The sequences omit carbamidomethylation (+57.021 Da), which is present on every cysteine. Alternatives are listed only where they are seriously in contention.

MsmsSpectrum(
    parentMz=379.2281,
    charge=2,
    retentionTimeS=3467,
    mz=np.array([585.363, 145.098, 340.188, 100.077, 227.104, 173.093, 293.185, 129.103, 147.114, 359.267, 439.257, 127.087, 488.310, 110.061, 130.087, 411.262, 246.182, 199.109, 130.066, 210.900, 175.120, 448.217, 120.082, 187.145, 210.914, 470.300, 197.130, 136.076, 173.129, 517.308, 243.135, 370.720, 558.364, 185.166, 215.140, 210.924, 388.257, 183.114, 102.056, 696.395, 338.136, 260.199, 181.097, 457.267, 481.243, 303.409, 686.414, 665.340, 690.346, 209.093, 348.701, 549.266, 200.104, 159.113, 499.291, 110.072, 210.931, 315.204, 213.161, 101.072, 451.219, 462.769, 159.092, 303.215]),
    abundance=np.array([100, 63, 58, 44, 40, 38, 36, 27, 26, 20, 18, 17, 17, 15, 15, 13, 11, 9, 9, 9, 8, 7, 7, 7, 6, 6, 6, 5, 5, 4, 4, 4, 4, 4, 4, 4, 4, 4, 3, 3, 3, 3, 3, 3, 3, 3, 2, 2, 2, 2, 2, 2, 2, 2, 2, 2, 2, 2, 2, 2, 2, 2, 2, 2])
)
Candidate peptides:
- ATPELVK	99%
Modifications: none | Molecular formula: C34H60N8O11 | Error: +4.6 ppm | Explained intensity: 69% | Bonds covered: 6 of 6 | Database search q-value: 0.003 | Neutral mass: 756.442 Da | Specificity: one end was not made by the enzyme | Residues whose order the peaks leave open: none
Assignments: y1 at 147.114, y2 at 246.182, y3 at 359.267, y4 at 488.310, y5 at 585.363, y5(2+) at 293.185, y6 at 686.414, b2 at 173.093, y1-H2O at 129.103, y1-NH3 at 130.087, y4-H2O at 470.300, a2 at 145.098, int(TP-H2O) at 181.097, int(LV-CO) at 185.166, int(TP) at 199.109, int(PE-H2O) at 209.093, int(LV) at 213.161, int(EL-CO) at 215.140, int(PE) at 227.104, int(EL) at 243.135, int(PEL) at 340.188, int(PELV) at 439.257, immonium E at 102.056

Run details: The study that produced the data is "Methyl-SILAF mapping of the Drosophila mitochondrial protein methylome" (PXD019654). Sample from Drosophila melanogaster. The digest was prepared with trypsin. Peptides were fragmented with HCD.